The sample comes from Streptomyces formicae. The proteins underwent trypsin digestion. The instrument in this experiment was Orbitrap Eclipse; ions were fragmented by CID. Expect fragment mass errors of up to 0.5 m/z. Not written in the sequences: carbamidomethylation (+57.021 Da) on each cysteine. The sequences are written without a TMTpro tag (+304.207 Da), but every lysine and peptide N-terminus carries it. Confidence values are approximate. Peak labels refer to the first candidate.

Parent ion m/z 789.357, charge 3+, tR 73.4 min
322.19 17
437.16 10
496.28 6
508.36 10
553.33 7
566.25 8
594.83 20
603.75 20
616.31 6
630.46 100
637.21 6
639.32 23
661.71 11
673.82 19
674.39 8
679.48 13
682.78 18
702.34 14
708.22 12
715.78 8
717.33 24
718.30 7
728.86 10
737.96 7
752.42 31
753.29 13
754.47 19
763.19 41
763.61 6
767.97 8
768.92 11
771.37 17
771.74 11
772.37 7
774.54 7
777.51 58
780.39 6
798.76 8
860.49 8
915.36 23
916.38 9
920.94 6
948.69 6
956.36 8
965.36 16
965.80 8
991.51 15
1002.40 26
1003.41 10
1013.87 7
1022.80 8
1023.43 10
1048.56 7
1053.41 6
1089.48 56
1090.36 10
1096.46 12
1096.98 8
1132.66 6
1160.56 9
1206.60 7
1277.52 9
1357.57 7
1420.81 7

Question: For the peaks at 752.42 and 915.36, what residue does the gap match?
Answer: gap=162.94; residue=tyrosine (Y); residue mass=163.06

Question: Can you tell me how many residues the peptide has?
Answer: Residue count: 19.

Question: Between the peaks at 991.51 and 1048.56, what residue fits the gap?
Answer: A gap of 57.05 fits glycine (G), residue mass 57.02.

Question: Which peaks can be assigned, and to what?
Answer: y2 322.19, y3 437.16, y4 508.36, y5 637.21, y6 752.42, y7 915.36, y8 1002.40, y9 1089.48, y10 1160.56, b3 702.34, b5 860.49, b6 991.51, b6²⁺ 496.28, b7 1048.56, b8²⁺ 553.33, b9 1206.60, b9²⁺ 603.75, b10 1277.52, b10²⁺ 639.32, b11²⁺ 682.78, b16²⁺ 965.36, b17²⁺ 1023.43, b18²⁺ 1096.46, y13-H2O 1357.57, y13-H2O²⁺ 679.48, b9-H2O²⁺ 594.83, b10-H2O²⁺ 630.46, b11-H2O²⁺ 673.82, b12-H2O²⁺ 717.33, b15-H2O²⁺ 920.94, b17-H2O²⁺ 1013.87, a3 674.39, y6 iso1 753.29, y7 iso1 916.38, y8 iso1 1003.41, y9 iso1 1090.36

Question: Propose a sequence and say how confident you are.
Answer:
1. SFYTGMGGTASSYDEADFR (99%)

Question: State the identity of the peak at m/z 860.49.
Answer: Ion: b5. m/z: 860.49. Corresponds to the first 5 residues (SFYTG), charge 1+.

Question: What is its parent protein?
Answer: Cytochrome (KY5_7053c, A0A291QK38), residues 207 to 225.

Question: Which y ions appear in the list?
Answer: y2, y3, y4, y5, y6, y7, y8, y9 and y10.

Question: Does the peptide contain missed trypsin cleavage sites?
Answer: There are none.